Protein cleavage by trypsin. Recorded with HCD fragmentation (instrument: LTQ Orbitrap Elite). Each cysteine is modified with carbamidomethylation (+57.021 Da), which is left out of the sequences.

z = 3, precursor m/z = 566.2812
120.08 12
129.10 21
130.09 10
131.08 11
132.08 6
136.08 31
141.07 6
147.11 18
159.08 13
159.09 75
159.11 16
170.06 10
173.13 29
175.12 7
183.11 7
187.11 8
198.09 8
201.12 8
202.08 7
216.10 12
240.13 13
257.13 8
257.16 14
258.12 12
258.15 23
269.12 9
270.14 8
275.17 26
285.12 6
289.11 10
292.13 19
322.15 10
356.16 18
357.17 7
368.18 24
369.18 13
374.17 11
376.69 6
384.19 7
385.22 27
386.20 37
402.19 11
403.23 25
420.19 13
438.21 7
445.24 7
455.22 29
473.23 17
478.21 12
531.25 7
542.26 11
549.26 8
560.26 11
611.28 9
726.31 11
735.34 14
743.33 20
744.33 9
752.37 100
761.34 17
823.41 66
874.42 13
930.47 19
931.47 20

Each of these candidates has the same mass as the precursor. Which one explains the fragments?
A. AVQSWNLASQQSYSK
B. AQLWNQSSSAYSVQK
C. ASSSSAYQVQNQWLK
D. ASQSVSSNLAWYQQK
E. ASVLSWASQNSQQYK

D
Matched b and y ions by option: 2 for A, 2 for B, 2 for C, 12 for D and 4 for E.

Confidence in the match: firm, 99%
Annotated peaks: y1-H2O = 129.10 | y1-NH3 = 130.09 | a2 = 131.08 | Imm-Y = 136.08 | b2-H2O = 141.07 | y1 = 147.11 | b2 = 159.08 | Imm-W = 159.09 | internal SV-CO = 159.11 | internal SV = 187.11 | internal SQ-H2O = 198.09 | internal SN = 202.08 | internal SQ = 216.10 | y2-H2O = 257.16 | b3-H2O = 269.12 | y2 = 275.17 | internal SSN = 289.11 | internal YQ = 292.13 | b4-H2O = 356.16 | y5-NH3++ = 368.18 | b4 = 374.17 | y5++ = 376.69 | y3-NH3 = 386.20 | internal SQSV = 402.19 | y3 = 403.23 | internal YQQ = 420.19 | a5 = 445.24 | b5-H2O = 455.22 | b5 = 473.23 | internal WYQ = 478.21 | b6-H2O = 542.26 | y4-NH3 = 549.26 | b6 = 560.26 | y5-NH3 = 735.34 | b8-H2O = 743.33 | y5 = 752.37 | b8 = 761.34 | y6 = 823.41 | b9 = 874.42